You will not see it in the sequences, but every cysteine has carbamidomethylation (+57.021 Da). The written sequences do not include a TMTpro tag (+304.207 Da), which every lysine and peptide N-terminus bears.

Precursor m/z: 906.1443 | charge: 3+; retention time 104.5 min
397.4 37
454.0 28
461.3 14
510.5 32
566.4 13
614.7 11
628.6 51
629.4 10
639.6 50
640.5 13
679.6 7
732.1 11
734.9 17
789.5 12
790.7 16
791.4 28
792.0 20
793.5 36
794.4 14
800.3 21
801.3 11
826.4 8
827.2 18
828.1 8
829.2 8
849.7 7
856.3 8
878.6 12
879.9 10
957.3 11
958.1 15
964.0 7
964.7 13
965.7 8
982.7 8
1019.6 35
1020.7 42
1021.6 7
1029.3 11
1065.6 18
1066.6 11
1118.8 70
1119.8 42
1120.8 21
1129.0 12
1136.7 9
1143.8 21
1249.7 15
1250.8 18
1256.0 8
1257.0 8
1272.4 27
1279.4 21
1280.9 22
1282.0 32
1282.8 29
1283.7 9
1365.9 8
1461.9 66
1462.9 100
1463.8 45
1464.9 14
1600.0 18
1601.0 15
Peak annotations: y5 461.3, y8 789.5, y10 1065.6, y11 1136.7, y12 1249.7, y14 1461.9, y15++ 800.3, y16++ 849.7, b3 639.6, b5 793.5, b5++ 397.4, b6++ 454.0, b7 1019.6, b7++ 510.5, b8 1118.8, b9 1256.0, b9++ 628.6, b13++ 826.4, b15++ 964.7, b18++ 1129.0, a6 878.6, b3 isotope 640.5, b5 isotope 794.4, y10 isotope 1066.6, b8 isotope 1119.8, b9 isotope 1257.0
Proposed sequence: GYNPGLLVHPDLAYLQAEGGGDR
P(correct): 0.90
Mods: only the fixed ones | Elemental formula: C115[13C]7H187N31[15N]2O37 | Calculated monoisotopic mass: 2715.3941 Da | Backbone bonds with an ion: 11 of 22 | Protein match: Nuclear factor NF-kappa-B p105 subunit (NFKB1, P19838) | Position in protein: 164-186 | Order not fixed by the main ion series: G1-N3, P4-G5, P10-D11, Y14-L15, Q16-E18, G19-R23

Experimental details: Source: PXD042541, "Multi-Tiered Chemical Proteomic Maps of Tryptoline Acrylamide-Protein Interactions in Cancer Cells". Organism(s): Homo sapiens. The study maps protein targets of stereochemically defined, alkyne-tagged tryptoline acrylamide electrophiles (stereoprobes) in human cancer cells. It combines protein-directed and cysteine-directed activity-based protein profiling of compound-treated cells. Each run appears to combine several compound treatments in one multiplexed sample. Sample details: strain: Ramos; material: cells. Enzymatic digestion was performed using trypsin. Fragmentation | CID. Fragment masses are of low resolution, good to about 0.5 m/z.